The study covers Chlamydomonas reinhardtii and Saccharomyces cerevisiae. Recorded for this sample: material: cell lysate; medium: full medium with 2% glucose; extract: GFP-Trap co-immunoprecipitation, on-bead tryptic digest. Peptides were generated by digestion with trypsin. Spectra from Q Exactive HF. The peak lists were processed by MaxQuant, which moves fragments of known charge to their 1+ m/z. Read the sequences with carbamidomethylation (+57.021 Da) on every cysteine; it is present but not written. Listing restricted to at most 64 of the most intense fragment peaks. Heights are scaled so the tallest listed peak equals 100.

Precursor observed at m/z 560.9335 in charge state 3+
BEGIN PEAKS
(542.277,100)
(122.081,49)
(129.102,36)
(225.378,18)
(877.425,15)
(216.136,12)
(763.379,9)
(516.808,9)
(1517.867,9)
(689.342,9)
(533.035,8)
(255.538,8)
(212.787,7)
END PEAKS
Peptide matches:
#1 SKDTPQM[Oxidation]TSEEQKR (60%)
Neutral mass: 1679.779 Da
Fragment annotation:
b2	216.136
y7	877.425